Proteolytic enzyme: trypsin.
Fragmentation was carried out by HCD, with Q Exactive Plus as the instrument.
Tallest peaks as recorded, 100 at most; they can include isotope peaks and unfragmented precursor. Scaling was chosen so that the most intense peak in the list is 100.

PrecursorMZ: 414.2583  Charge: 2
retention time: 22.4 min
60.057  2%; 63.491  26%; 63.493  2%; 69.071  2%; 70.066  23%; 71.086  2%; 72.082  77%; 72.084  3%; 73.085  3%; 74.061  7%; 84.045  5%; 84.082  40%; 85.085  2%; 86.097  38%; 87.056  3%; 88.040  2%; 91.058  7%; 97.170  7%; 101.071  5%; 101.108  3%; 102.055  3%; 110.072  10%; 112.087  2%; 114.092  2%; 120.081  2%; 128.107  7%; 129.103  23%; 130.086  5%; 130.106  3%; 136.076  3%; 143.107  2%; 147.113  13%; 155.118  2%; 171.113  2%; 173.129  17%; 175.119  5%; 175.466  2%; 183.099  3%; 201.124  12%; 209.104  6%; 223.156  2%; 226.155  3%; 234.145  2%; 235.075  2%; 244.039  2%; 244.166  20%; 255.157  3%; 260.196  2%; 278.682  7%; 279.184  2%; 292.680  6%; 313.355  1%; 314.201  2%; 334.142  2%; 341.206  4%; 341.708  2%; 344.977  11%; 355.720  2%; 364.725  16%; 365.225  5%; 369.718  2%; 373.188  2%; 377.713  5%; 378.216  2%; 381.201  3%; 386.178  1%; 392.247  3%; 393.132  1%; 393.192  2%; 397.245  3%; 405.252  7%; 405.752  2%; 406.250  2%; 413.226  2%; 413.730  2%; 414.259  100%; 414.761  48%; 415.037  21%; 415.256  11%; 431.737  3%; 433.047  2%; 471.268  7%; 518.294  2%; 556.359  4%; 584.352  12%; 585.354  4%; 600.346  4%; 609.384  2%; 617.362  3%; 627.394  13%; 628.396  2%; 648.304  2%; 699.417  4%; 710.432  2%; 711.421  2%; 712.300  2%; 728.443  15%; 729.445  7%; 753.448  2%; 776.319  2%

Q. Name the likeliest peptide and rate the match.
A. VTNRLPK (90%)

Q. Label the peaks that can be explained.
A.
147.113  y1+
244.166  y2+
627.394  y5+
314.201  y5++
728.443  y6+
364.725  y6++
201.124  b2+
471.268  b4+
584.352  b5+
292.680  b5++
341.206  b6++
129.103  y1-H2O+
130.086  y1-NH3+
226.155  y2-H2O+
710.432  y6-H2O+
711.421  y6-NH3+
355.720  y6-H2O++
173.129  a2+
556.359  a5+
405.252  parent-H2O++
414.259  parent++
70.066  imm. P
72.082  imm. V
74.061  imm. T
84.082  imm. K-NH3
86.097  imm. L/I
87.056  imm. N
101.108  imm. K
112.087  imm. R-NH3
73.085  imm. V isotope
85.085  imm. K-NH3 isotope
130.106  y1-H2O+ isotope
341.708  b6++ isotope
365.225  y6++ isotope
405.752  parent-H2O++ isotope
406.250  parent-H2O++ 2nd isotope
414.761  parent++ isotope
585.354  b5+ isotope
628.396  y5+ isotope
729.445  y6+ isotope

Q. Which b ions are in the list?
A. b2, b4, b5 and b6.

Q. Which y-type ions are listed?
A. y1, y2, y5 and y6.

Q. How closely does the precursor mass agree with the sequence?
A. Against the calculated m/z of 414.2585, the error is -0.5 ppm.

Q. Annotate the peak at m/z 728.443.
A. The m/z 728.443 peak is y6+, meaning the last 6 residues (TNRLPK), charge 1+.